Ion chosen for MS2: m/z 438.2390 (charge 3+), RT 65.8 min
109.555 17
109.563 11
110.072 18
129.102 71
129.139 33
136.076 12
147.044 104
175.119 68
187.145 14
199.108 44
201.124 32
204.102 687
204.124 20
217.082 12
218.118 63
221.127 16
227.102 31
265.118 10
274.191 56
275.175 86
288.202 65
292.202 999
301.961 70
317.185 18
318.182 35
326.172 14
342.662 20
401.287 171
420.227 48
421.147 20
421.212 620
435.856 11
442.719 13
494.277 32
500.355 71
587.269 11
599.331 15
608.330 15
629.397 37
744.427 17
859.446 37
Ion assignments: [(175.119, "y1"), (288.202, "y2"), (401.287, "y3"), (500.355, "y4"), (629.397, "y5"), (744.427, "y6"), (859.446, "y7"), (494.277, "y8^2"), (608.330, "y10^2"), (227.102, "b2"), (326.172, "b3"), (342.662, "b6^2"), (599.331, "y10-H2O^2"), (199.108, "a2")]
Call: PEVKDDEVLIR, very high
Modified residues: none; Molecular formula: C57H97N15O20; Calculated monoisotopic mass: 1311.7034 Da; Error: -6.3 ppm; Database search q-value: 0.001; Termini: one end was not made by the enzyme; Residues whose order the peaks leave open: none

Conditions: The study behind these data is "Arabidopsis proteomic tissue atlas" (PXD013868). The biological source of the sample is Arabidopsis thaliana. Sample conditions: strain: Columbia-0; genotype: wild type. enzyme=trypsin. The spectra come from Q Exactive HF, and fragmentation was by HCD.